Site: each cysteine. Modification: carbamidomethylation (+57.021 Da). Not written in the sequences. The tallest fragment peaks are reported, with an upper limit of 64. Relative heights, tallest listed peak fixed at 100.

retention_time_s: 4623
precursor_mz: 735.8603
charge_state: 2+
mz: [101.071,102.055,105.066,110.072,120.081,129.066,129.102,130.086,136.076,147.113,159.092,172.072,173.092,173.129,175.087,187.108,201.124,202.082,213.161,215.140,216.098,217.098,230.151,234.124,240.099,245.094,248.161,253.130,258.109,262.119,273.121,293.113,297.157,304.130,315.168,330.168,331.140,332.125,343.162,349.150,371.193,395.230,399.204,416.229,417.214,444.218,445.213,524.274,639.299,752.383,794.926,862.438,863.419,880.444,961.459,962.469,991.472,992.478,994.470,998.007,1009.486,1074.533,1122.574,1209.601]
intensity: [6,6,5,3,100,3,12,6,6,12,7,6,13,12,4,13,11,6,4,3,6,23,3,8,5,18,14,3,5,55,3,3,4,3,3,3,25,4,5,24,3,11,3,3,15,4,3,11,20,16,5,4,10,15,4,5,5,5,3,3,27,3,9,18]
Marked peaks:
- y1, 147.113
- y2, 248.161
- y3, 395.230
- y4, 524.274
- y5, 639.299
- y6, 752.383
- y7, 880.444
- y8, 1009.486
- y9, 1122.574
- y10, 1209.601
- b2, 262.119
- b3, 349.150
- y1-H2O, 129.102
- y1-NH3, 130.086
- y2-H2O, 230.151
- y7-H2O, 862.438
- y7-NH3, 863.419
- y8-H2O, 991.472
- b2-NH3, 245.094
- b3-H2O, 331.140
- b3-NH3, 332.125
- b4-NH3, 445.213
- a2, 234.124
- internal-SL-CO, 173.129
- internal-SL, 201.124
- internal-NS, 202.082
- internal-EQ-H2O, 240.099
- internal-EQ, 258.109
- internal-NSL-H2O, 297.157
- internal-NSL, 315.168
- internal-SLE, 330.168
- internal-LEQ, 371.193
- imm. Q, 101.071
- imm. E, 102.055
- imm. F, 120.081
- y8-H2O isotope, 992.478
ID: FNSLEQIDEFTK, 0.99
Modifications: none
Theoretical neutral mass: 1469.7038 Da
Mass error: +1.5 ppm
Matched intensity: 75%
Bond coverage: 10 of 11
Species: Marchantia polymorpha
Neutral mass: 1469.706 Da
Stretches of unproven order: F1-N2

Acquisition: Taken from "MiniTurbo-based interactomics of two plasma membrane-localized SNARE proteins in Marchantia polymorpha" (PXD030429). The analysed material came from Marchantia polymorpha. Protein digestion was performed with trypsin. Fragmentation was carried out by HCD, with Q Exactive as the instrument.